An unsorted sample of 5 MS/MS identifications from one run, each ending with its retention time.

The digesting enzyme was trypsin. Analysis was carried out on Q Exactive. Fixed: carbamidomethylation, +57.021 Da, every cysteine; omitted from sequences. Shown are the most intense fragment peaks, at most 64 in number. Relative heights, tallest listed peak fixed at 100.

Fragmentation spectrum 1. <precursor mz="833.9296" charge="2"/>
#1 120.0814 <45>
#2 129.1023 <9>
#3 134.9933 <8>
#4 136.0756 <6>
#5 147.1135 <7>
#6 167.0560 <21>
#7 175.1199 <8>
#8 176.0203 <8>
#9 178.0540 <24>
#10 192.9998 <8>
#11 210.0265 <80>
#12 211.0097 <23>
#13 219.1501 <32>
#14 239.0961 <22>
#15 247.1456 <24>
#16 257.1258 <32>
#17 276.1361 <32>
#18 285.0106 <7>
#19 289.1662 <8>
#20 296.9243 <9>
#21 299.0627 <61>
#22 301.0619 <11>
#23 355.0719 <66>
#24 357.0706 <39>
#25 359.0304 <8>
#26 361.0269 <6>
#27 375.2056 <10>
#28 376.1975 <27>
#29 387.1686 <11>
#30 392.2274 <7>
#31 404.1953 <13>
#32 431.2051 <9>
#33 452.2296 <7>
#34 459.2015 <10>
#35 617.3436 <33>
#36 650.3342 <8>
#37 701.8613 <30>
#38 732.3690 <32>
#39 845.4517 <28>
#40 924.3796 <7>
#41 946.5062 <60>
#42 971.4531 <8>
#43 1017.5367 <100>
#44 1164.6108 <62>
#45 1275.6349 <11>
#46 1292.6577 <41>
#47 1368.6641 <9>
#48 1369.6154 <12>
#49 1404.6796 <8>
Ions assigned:
- 175.12: y1
- 289.17: y3
- 376.20: y4
- 617.34: y6
- 732.37: y7
- 845.45: y8
- 946.51: y9
- 1017.54: y10
- 1164.61: y11
- 1292.66: y12
- 247.15: b2
- 375.21: b3
- 650.33: b5
- 1275.63: y12-NH3
- 701.86: y13-H2O 2+
- 219.15: a2
- 257.13: int(QQ)
- 276.14: int(FQ)
- 404.20: int(FQQ)
- 120.08: imm F
Rank 1: VFQQFATLDQLSGGR
Estimated probability: 99%
Elution time: 104.6 minutes

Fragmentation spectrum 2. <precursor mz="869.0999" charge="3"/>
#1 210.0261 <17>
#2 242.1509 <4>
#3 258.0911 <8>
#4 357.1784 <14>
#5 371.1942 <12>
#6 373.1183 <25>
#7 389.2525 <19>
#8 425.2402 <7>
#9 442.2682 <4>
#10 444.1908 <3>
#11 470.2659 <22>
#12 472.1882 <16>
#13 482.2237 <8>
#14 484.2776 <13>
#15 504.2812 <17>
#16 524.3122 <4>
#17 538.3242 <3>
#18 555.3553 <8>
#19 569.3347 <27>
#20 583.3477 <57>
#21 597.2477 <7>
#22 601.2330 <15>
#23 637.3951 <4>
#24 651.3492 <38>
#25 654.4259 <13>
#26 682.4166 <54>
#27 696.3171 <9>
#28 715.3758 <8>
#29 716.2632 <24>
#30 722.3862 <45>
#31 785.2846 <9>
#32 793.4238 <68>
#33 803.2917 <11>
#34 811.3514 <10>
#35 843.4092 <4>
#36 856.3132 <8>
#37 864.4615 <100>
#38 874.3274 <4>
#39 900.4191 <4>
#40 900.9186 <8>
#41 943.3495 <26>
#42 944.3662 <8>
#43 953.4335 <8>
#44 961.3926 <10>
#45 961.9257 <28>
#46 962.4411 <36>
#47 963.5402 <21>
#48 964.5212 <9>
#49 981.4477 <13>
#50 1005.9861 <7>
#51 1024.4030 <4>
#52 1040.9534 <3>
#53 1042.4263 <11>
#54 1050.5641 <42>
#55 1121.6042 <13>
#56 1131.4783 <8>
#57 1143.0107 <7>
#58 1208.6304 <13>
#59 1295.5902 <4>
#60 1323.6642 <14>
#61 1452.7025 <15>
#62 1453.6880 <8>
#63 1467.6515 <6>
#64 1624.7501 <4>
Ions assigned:
- 389.25: y3
- 504.28: y4
- 651.35: y5
- 722.39: y6
- 793.42: y7
- 864.46: y8
- 1050.56: y10
- 1121.60: y11
- 1208.63: y12
- 1323.66: y13
- 1452.70: y14
- 962.44: y18 2+
- 357.18: b4
- 470.27: b5
- 583.35: b6
- 682.42: b7
- 953.43: y18-H2O 2+
- 1624.75: b16-H2O
- 442.27: a5
- 555.36: a6
- 654.43: a7
- 242.15: int(VAA)
- 258.09: int(PC)
- 371.19: int(GAEI)
- 373.12: int(PCD)
- 472.19: int(VPCD)
- 601.23: int(PCDVE)
- 716.26: int(PCDVED)
Rank 1: VGAEILVPCDVEDSASVAAAFDTLR
Estimated probability: 99%
Elution time: 123.0 minutes

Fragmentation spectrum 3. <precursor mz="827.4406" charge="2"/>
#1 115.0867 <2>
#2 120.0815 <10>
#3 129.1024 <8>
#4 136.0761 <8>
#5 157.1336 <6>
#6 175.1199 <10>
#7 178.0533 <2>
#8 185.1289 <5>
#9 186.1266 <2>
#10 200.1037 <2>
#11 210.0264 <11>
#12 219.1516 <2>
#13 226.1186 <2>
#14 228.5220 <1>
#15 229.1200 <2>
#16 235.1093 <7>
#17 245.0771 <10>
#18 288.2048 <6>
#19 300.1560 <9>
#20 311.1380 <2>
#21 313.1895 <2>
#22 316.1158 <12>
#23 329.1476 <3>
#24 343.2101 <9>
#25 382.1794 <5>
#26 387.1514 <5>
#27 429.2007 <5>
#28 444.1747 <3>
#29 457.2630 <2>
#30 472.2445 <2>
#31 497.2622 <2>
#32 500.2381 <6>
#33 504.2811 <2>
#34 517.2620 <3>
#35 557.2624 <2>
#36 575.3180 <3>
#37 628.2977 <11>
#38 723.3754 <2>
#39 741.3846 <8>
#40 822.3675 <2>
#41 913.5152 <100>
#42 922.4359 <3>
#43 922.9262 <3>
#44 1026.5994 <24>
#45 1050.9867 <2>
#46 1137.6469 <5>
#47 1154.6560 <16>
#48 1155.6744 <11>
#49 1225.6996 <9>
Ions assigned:
- 175.12: y1
- 288.20: y2
- 504.28: y4
- 575.32: y5
- 913.52: y8
- 457.26: y8 2+
- 1026.60: y9
- 1154.66: y10
- 1225.70: y11
- 185.13: b2
- 300.16: b3
- 429.20: b4
- 500.24: b5
- 628.30: b6
- 741.38: b7
- 723.38: b7-H2O
- 157.13: a2
- 472.24: a5
- 200.10: int(AQ)
- 226.12: int(PQ)
- 229.12: int(LD)
- 245.08: int(DE)
- 311.14: int(EAQ-H2O)
- 313.19: int(AQL)
- 316.12: int(DEA)
- 329.15: int(EAQ)
- 444.17: int(DEAQ)
Rank 1: ALDEAQLPQLASELR
Estimated probability: 99%
Elution time: 106.6 minutes

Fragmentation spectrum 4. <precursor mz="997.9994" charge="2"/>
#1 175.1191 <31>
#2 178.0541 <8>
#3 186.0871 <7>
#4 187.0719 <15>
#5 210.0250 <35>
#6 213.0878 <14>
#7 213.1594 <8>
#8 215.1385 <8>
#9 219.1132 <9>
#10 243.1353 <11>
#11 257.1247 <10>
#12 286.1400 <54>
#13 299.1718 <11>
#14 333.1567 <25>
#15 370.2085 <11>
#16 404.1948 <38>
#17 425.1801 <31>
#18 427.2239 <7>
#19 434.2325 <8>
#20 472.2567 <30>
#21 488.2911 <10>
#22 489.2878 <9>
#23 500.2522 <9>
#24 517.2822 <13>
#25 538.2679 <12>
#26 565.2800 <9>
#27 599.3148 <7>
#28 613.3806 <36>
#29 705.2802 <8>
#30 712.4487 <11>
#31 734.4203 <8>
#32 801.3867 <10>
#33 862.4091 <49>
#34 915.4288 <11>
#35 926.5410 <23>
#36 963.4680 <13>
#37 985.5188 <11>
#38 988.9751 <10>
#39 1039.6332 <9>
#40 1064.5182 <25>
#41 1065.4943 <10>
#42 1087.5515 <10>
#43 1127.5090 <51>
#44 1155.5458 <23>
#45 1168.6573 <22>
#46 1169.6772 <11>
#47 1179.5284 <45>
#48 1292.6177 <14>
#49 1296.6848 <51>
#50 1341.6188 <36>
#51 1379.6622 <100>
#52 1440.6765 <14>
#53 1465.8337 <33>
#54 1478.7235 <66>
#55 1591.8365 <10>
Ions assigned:
- 434.23: y3
- 565.28: y4
- 862.41: y7
- 963.47: y8
- 1064.52: y9
- 1179.53: y10
- 1292.62: y11
- 1379.66: y12
- 1478.72: y13
- 219.11: b2
- 333.16: b3
- 404.19: b4
- 517.28: b5
- 500.25: b5-NH3
- 599.31: b6-NH3
- 988.98: prec-H2O 2+
- 257.12: int(ANA)
- 299.17: int(NAL)
- 370.21: int(ANAL)
Rank 1: FANALVSLDTTPAEMTWK
Estimated probability: 99%
Elution time: 116.0 minutes

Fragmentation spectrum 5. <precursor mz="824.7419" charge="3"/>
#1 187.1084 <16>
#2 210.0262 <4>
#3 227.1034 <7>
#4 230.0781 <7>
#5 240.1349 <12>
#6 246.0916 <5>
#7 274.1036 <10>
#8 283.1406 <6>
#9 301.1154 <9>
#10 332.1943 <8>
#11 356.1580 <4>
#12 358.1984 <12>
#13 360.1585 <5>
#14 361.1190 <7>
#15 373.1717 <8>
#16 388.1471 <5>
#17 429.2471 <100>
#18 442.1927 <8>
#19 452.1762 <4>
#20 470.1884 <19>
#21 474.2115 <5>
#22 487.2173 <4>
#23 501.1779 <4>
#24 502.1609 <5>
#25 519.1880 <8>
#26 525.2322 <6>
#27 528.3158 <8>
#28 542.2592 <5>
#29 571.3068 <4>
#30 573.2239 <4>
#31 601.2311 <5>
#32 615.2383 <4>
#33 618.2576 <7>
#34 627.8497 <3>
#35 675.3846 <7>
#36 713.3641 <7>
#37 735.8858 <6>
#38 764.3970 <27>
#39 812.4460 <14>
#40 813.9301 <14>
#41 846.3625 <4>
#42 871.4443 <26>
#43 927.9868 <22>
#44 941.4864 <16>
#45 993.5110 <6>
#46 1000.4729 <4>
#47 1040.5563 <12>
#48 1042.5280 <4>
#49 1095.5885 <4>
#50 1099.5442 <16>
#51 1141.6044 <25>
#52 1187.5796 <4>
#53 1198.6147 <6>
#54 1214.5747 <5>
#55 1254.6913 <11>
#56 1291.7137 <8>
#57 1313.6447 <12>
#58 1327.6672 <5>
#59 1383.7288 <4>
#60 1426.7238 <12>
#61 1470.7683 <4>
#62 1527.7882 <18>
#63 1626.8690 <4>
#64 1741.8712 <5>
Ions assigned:
- 332.19: y3
- 429.25: y4
- 528.32: y5
- 675.38: y6
- 812.45: y7
- 941.49: y8
- 1040.56: y9
- 1141.60: y10
- 571.31: y10 2+
- 1254.69: y11
- 627.85: y11 2+
- 1383.73: y12
- 1470.77: y13
- 735.89: y13 2+
- 1527.79: y14
- 764.40: y14 2+
- 1626.87: y15
- 813.93: y15 2+
- 1741.87: y16
- 871.44: y16 2+
- 927.99: y17 2+
- 993.51: y18 2+
- 187.11: b2
- 373.17: b4
- 487.22: b5
- 618.26: b6
- 846.36: b8
- 240.13: b3-H2O
- 470.19: b5-NH3
- 601.23: b6-NH3
- 230.08: int(DN)
- 246.09: int(NM)
- 274.10: int(SAD)
- 283.14: int(PGQ)
- 301.12: int(ADN)
- 360.16: int(MLD)
- 361.12: int(DNM)
- 388.15: int(SADN)
Rank 1: VSADNMLDVGSEITVEHFVPGQK
Estimated probability: 99%
Elution time: 115.7 minutes